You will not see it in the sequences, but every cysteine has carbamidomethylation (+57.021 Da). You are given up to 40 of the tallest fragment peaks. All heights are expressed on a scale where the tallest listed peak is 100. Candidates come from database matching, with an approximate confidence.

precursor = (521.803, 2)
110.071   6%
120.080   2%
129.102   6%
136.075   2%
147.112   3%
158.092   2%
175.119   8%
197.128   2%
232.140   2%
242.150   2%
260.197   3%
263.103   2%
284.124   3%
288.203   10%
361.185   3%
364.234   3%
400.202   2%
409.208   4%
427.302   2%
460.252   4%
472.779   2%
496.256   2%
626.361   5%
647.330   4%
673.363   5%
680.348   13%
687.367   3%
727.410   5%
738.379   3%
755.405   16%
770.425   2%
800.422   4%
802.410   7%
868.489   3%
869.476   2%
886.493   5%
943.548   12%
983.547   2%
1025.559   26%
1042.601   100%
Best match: RNLELELR
Match probability: 98%
PTMs: none
Calculated mass: 1041.5931 Da
Matched intensity: 55%
Bond coverage: 4 of 7
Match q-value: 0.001
Protein match: Uncharacterized protein (g.18179, A0A1B6FYU9)
Location: 471-478
Order not fixed by the main ion series: N2-L5
Assignments:
158.092 → y1-NH3
175.119 → y1
288.203 → y2
496.256 → b4-NH3
626.361 → b5
727.410 → a6
738.379 → b6-NH3
755.405 → b6
868.489 → b7
869.476 → y7-NH3
886.493 → y7
1042.601 → parent

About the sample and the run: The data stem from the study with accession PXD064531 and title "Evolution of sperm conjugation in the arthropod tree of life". Sample conditions: organism: Cuerna striata; material: spermatostyles (pooled from several males); extract: SDS-PAGE gel slice, in-gel tryptic digest; fraction: gel slice 3. Enzyme used for proteolysis: trypsin. The instrument used was Orbitrap Fusion Lumos.